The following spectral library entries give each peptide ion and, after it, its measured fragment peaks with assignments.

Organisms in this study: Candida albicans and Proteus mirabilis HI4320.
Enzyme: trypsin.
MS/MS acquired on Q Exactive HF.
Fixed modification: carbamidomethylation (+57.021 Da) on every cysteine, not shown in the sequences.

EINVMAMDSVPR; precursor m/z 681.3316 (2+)
120.081 | 366 / 128.082 | 110 / 129.066 | 218 / 129.102 | 171 / 130.087 | 105 /
136.075 | 387 / 147.113 | 174 / 158.092 | 164 <y1-17> / 166.086 | 134 / 169.097 | 144 /
169.133 | 126 / 175.119 | 643 <y1> / 180.102 | 178 / 185.165 | 568 / 186.124 | 417 /
197.128 | 693 / 199.181 | 136 / 200.138 | 117 / 201.125 | 100 / 213.160 | 322 /
214.119 | 182 / 215.139 | 831 <a2> / 225.123 | 329 <b2-18> / 233.132 | 351 / 239.113 | 147 /
240.098 | 182 / 243.134 | 228 <b2> / 247.111 | 173 / 255.146 | 430 <y2-17> / 257.125 | 155 /
261.126 | 388 / 272.171 | 400 <y2> / 274.188 | 187 / 294.145 | 134 / 301.127 | 119 /
302.848 | 131 / 339.167 | 647 <b3-18> / 357.177 | 369 <b3> / 360.194 | 699 / 374.211 | 205 /
402.247 | 365 / 410.196 | 147 / 438.235 | 128 <b4-18> / 458.272 | 784 <y4> / 473.280 | 120 /
516.313 | 111 / 573.295 | 128 <y5> / 673.334 | 103 / 675.342 | 470 / 704.338 | 225 <y6> /
759.381 | 142 / 772.410 | 144 / 775.378 | 531 <y7> / 776.389 | 999 / 871.468 | 106 /
889.466 | 453 / 906.418 | 781 <y8> / 928.492 | 155 / 950.541 | 115 / 1002.553 | 302 /
1005.496 | 166 / 1041.586 | 121 / 1085.582 | 183 / 1119.535 | 176 <y10>
Confidence: confident

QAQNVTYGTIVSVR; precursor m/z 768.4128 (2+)
120.081 | 152 / 129.102 | 999 / 136.062 | 61 / 136.075 | 242 <imm. Y> / 147.112 | 82 /
150.596 | 46 / 154.098 | 84 / 155.081 | 151 / 170.136 | 59 / 172.107 | 60 <a2> /
175.119 | 292 <y1> / 182.092 | 139 <b2-18> / 183.148 | 63 / 185.164 | 139 / 186.123 | 89 /
199.106 | 70 / 200.102 | 101 <b2> / 201.123 | 131 / 213.158 | 63 / 218.809 | 49 /
226.081 | 62 / 227.322 | 49 / 228.135 | 50 / 228.172 | 68 / 229.117 | 89 /
233.128 | 212 / 261.122 | 248 / 297.154 | 63 / 310.151 | 84 <b3-18> / 311.134 | 168 <b3-17> /
328.162 | 65 <b3> / 336.127 | 66 / 357.174 | 142 / 367.207 | 70 / 385.220 | 112 /
407.168 | 73 / 460.286 | 62 <y4> / 524.248 | 71 <b5-17> / 533.265 | 153 / 699.351 | 59 /
719.337 | 108 / 731.434 | 216 <y7> / 832.411 | 133 / 877.160 | 60 / 894.499 | 172 <y8> /
937.508 | 141 / 961.449 | 104 / 995.546 | 391 <y9> / 1094.605 | 102 <y10> / 1108.511 | 85 /
1179.558 | 71 / 1208.654 | 91 <y11>
Confidence: confident

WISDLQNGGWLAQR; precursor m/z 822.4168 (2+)
120.081 | 290 / 130.065 | 212 / 132.081 | 138 / 136.076 | 999 / 141.103 | 94 /
143.117 | 59 / 144.081 | 134 / 158.092 | 75 <y1-17> / 159.092 | 475 <imm. W> / 170.060 | 124 /
175.119 | 439 <y1> / 180.102 | 248 / 185.165 | 136 / 187.087 | 195 / 197.129 | 66 /
200.143 | 282 / 210.127 | 59 / 213.159 | 80 / 227.154 | 143 / 233.166 | 56 /
235.144 | 329 / 244.093 | 115 / 254.149 | 56 / 255.149 | 400 / 261.126 | 62 /
261.158 | 63 / 263.139 | 375 / 272.176 | 870 <a2> / 283.143 | 242 / 295.045 | 58 /
299.138 | 99 / 300.171 | 94 <b2> / 303.177 | 121 <y2> / 311.138 | 119 / 316.150 | 132 <int(ISD)> /
322.184 | 70 / 374.214 | 148 <y3> / 398.204 | 203 / 421.255 | 109 / 426.202 | 79 /
439.199 | 63 / 467.194 | 67 / 487.299 | 86 <y4> / 502.223 | 66 <b4> / 536.281 | 110 /
673.394 | 65 / 723.341 | 63 / 730.393 | 73 <y6> / 787.421 | 251 <y7> / 892.446 | 112 /
901.463 | 243 <y8> / 907.415 | 120 / 908.424 | 178 / 991.514 | 60 / 1012.492 | 99 <y9-17> /
1029.519 | 201 <y9> / 1070.479 | 112 / 1071.491 | 140 / 1142.600 | 183 <y10> / 1218.569 | 89 /
1328.687 | 65 / 1343.681 | 91 / 1344.665 | 355 <y12> / 1381.615 | 112
Confidence: confident